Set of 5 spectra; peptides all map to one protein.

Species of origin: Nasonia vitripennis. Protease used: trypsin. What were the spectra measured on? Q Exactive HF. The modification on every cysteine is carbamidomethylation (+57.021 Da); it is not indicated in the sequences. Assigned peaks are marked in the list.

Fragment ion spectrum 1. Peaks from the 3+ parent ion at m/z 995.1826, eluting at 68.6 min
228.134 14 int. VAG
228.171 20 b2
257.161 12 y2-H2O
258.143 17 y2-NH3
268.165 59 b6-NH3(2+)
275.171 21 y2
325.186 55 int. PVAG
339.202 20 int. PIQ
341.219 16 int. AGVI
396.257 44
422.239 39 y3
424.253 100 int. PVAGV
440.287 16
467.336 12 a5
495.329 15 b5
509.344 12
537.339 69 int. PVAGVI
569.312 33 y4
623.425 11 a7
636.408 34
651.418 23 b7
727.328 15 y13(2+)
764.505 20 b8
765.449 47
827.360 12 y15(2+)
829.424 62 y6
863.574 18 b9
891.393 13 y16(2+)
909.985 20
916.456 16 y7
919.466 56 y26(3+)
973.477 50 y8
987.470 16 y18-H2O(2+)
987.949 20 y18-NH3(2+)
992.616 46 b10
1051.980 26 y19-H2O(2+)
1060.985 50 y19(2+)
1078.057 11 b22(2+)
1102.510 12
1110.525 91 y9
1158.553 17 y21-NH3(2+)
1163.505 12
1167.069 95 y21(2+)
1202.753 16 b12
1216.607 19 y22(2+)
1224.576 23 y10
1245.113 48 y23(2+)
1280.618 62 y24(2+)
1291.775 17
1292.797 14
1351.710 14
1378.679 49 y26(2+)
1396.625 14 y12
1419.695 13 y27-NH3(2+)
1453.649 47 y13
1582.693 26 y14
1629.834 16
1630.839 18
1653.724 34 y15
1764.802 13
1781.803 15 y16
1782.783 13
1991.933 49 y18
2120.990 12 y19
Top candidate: KVPVAGVIVEPIQAEGGDNHGSPYFFQK
Chance of being right: 99%
Other possibilities: none close

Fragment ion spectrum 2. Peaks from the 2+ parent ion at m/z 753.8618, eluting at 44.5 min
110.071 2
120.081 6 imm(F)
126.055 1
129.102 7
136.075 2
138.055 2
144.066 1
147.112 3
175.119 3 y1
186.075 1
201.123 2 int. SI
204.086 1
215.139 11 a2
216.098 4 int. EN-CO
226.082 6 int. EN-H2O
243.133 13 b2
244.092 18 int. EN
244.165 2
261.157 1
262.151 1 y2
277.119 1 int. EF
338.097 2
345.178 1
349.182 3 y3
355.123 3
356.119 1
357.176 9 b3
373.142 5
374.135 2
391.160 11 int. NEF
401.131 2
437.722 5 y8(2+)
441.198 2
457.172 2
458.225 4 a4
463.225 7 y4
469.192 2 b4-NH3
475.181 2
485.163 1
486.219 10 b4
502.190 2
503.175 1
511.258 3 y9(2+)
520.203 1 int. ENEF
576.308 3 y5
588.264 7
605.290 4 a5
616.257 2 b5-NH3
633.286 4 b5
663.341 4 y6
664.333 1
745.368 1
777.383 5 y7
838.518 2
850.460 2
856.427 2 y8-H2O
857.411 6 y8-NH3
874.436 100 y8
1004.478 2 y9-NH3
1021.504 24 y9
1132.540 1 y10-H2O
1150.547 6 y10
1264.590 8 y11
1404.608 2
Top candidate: LENEFPNSINSSR
Chance of being right: 99%
Other possibilities: none close

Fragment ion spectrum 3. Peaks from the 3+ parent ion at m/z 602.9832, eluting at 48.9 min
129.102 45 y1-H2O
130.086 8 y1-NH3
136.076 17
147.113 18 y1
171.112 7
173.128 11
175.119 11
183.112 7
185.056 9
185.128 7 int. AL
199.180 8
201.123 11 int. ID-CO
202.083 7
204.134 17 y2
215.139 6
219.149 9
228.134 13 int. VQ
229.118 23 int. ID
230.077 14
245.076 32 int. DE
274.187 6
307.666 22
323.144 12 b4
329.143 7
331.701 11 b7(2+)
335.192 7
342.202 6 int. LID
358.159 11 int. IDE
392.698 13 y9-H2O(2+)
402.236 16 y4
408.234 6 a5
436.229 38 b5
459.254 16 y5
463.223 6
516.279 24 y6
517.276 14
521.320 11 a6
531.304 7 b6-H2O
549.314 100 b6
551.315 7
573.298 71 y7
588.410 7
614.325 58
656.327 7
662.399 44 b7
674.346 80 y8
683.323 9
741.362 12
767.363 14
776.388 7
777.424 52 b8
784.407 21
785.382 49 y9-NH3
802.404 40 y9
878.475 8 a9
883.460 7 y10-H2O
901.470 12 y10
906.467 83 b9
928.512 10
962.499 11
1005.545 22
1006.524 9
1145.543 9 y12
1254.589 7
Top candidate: HGGALLIDEVQTGGGPTGK
Chance of being right: 99%
Other possibilities: none close

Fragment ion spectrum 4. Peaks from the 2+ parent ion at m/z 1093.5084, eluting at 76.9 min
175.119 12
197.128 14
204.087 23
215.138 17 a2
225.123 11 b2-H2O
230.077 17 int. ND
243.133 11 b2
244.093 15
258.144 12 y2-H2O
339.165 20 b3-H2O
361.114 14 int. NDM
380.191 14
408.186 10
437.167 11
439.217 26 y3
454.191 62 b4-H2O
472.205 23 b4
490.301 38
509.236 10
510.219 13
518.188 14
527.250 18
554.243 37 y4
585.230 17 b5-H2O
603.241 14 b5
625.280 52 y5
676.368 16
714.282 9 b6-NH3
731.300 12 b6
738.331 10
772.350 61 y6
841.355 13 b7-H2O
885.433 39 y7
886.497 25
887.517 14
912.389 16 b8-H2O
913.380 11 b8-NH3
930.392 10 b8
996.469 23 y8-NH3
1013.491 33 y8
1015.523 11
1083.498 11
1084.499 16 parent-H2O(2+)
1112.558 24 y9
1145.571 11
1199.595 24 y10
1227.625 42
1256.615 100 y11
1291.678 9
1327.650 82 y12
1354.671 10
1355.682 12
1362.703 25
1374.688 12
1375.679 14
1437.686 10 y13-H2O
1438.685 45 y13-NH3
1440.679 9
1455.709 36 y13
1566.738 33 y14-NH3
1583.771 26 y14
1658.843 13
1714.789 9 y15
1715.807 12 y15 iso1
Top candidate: ELNDMQQAGSVQLFADYEK
Chance of being right: 99%
Other possibilities: none close

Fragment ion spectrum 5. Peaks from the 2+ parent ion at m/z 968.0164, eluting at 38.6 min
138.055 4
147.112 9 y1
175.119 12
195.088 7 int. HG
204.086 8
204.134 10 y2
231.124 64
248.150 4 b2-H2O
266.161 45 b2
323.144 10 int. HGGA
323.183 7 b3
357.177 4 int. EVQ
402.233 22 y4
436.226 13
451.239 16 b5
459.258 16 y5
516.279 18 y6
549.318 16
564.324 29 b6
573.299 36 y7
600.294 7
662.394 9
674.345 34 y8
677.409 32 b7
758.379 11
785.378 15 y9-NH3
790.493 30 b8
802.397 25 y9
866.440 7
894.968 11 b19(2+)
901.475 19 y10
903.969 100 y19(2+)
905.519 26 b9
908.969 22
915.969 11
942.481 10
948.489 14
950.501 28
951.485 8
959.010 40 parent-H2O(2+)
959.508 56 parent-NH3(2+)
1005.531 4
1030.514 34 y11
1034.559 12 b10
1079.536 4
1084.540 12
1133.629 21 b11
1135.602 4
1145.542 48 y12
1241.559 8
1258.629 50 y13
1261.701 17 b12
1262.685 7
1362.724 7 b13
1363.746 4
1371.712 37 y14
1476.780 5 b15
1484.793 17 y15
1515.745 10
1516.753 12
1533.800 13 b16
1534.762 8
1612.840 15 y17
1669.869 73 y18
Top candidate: KHGGALLIDEVQTGGGPTGK
Chance of being right: 99%
Other possibilities: none close

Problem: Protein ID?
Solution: (S)-3-amino-2-methylpropionate transaminase (A0A7M7LMN5).

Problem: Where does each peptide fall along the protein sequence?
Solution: ELNDMQQAGSVQLFADYEK (50-68), KVPVAGVIVEPIQAEGGDNHGSPYFFQK (276-303), KHGGALLIDEVQTGGGPTGK (310-329), HGGALLIDEVQTGGGPTGK (311-329), LENEFPNSINSSR (414-426).

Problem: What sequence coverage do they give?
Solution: Covered residues: 80/490 (16%).